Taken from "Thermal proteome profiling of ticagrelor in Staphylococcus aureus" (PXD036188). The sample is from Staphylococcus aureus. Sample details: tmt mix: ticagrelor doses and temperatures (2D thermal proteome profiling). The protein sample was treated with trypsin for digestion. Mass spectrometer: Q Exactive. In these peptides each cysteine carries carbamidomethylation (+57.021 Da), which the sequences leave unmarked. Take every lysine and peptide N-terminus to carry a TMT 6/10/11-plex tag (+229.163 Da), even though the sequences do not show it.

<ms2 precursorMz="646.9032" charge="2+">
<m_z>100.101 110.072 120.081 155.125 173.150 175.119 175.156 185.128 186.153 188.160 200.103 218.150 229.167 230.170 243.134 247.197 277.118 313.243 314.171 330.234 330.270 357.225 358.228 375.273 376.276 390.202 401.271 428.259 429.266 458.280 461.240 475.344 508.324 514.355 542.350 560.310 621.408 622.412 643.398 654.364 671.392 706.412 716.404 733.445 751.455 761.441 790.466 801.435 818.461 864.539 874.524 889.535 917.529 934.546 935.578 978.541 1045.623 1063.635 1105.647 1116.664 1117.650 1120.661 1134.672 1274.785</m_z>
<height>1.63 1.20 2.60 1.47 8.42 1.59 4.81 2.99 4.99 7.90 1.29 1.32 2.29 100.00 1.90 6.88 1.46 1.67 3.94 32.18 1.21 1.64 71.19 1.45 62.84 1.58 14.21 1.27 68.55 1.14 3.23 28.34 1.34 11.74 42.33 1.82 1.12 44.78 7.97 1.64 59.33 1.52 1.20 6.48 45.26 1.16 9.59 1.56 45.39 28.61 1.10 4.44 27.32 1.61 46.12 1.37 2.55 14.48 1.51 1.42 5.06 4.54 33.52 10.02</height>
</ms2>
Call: QAIEFVK
Match probability: 0.99
Runners-up: none close
Modifications: only the fixed ones
Monoisotopic mass: 1291.7906 Da
Share of listed intensity explained: 85%
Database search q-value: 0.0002
Measured neutral mass: 1291.792 Da
Order not shown by the fragments: none
Identified fragments:
mz,ion
376.276,y1+
475.344,y2+
622.412,y3+
751.455,y4+
864.539,y5+
935.578,y6+
358.228,b1+
429.266,b2+
542.350,b3+
671.392,b4+
818.461,b5+
917.529,b6+
733.445,y4-H2O+
654.364,b4-NH3+
801.435,b5-NH3+
330.234,a1+
401.271,a2+
514.355,a3+
643.398,a4+
790.466,a5+
889.535,a6+
185.128,internal-AI
243.134,internal-IE
277.118,internal-EF
314.171,internal-AIE
390.202,internal-IEF
461.240,internal-AIEF
120.081,imm F
230.170,intact tag